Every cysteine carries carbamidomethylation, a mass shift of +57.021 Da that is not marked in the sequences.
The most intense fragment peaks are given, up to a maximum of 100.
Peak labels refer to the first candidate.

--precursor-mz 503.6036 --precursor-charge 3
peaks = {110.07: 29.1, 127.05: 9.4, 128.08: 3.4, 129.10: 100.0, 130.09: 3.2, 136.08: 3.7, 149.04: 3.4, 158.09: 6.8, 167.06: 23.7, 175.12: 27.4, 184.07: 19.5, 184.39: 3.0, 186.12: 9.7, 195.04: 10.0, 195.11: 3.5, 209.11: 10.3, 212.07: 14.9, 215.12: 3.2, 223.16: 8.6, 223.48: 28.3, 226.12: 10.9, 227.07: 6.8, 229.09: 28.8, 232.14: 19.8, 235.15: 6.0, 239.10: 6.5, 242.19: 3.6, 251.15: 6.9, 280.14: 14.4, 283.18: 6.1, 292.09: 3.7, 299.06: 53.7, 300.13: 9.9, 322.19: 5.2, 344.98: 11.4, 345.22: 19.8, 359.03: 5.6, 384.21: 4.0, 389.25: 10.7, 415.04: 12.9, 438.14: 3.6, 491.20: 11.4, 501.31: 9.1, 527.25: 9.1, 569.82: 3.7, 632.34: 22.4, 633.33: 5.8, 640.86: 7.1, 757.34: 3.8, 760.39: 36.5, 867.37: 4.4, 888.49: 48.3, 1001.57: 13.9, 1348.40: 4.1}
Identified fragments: 175.12 y1 +R; 389.25 y3 +TL; 632.34 y5 +EN; 760.39 y6 +Q; 888.49 y7 +K; 1001.57 y8 +I; 569.82 y9++ +H; 640.86 y11++ +AA; 229.09 b2 +NN; 300.13 b3 +A; 158.09 y1-NH3; 186.12 y3-H2O++; 212.07 b2-NH3; 491.20 b5-NH3; 280.14 internal AAH; 322.19 internal AHI; 110.07 immonium H
ID: NNAAHIKQENTLR (99%)
Modified residues: none; Error: +2.3 ppm; Bonds covered: 9 of 12; Source protein: Dolichyl-phosphate-mannose--protein mannosyltransferase 2 (PMT2, P31382); Neutral mass: 1507.789 Da

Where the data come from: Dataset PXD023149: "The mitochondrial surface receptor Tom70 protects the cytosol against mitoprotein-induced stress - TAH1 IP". The origin of the sample is Saccharomyces cerevisiae. Sample conditions: material: cell lysate; extract: GFP-Trap immunoprecipitate. The proteins had been digested by trypsin. The instrument in this experiment was Q Exactive HF. Fragment peaks have been charge-reduced to 1+ wherever their charge could be determined.